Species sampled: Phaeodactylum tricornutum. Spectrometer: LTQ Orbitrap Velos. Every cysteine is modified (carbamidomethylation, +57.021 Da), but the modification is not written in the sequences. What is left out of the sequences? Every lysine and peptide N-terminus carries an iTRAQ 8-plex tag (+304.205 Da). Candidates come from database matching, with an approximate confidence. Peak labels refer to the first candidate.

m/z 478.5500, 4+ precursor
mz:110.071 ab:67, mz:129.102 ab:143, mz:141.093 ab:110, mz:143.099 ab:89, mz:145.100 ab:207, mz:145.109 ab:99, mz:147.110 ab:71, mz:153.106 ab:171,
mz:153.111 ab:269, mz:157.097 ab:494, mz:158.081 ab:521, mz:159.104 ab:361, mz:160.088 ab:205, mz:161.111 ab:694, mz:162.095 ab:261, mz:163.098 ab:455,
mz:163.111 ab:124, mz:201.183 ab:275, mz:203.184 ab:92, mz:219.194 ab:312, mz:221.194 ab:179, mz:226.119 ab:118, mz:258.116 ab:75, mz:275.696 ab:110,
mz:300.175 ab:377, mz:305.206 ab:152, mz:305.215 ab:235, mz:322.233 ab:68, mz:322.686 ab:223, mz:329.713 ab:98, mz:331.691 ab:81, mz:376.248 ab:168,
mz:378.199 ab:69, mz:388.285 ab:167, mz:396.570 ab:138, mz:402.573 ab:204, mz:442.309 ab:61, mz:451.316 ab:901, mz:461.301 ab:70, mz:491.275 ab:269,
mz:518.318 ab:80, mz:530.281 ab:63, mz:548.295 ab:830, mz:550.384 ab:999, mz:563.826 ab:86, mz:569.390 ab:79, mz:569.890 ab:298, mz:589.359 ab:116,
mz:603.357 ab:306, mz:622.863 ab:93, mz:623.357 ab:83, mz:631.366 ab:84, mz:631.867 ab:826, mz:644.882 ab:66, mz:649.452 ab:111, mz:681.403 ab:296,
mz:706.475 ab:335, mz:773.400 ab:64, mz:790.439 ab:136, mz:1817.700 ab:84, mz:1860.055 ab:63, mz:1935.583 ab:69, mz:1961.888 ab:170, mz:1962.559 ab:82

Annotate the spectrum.
  129.102 internal GV-CO
  157.097 internal GV
  226.119 internal PQ
  275.696 y2^2+
  305.215 cleaved tag
  376.248 b1
  451.316 y1
  491.275 b2
  530.281 b3-H2O
  548.295 b3
  550.384 y2
  569.890 y5^2+
  603.357 b6^2+
  622.863 b7-H2O^2+
  623.357 b7-NH3^2+
  631.867 b7^2+
  649.452 y3
  681.403 b8^2+
  706.475 y4
  773.400 b5

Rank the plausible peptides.
ADGPQKGVVK
Probability correct: 99%

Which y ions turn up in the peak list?
y1, y2, y3, y4 and y5.

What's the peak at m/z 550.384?
Peak m/z 550.384 -> y2: the last 2 residues (VK), charge 1+.